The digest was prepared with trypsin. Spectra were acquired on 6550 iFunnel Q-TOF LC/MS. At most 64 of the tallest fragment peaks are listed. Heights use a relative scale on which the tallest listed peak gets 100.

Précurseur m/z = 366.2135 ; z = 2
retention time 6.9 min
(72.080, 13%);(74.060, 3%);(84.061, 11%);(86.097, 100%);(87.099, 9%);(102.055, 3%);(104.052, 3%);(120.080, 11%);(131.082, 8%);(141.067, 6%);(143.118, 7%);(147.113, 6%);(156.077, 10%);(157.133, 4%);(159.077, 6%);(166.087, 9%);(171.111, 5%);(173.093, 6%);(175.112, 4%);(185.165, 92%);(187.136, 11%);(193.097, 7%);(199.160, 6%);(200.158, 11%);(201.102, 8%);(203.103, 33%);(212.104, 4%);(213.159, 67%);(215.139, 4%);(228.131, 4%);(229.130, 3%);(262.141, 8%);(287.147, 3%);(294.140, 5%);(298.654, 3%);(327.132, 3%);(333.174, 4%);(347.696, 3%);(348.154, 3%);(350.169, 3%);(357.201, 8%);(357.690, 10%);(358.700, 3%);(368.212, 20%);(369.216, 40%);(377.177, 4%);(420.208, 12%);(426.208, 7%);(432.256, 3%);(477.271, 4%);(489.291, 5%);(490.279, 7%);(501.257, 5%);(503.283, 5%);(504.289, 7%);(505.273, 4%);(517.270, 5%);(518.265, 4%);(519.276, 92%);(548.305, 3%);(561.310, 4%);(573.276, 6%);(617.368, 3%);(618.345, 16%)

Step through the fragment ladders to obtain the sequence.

A precursor at m/z 366.2135 with charge 2+ means a neutral mass of 730.412 Da.

Stepping through the y ions from the C-terminus, beginning from water plus a proton (19.018):
y1 147.113: +128.095 = K
y2 262.141: +115.028 = D
y3 333.174: +71.033 = A
y4 420.208: +87.034 = S
y5 519.276: +99.068 = V
y6 618.345: +99.069 = V
MH+ minus the last y ion: 113.07 = L/I

Matched peptide: LVVSADK. Calculated mass: 730.423 Da. The ladders do not distinguish L from I.

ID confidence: 0.90
What each peak is:
imm. V 72.08
imm. L/I 86.10
SA-CO internal 131.08
SA-H2O internal 141.07
y1 147.11
SA internal 159.08
a2 185.17
b2 213.16
y2 262.14
y3 333.17
y4 420.21
y5 519.28
y6 618.35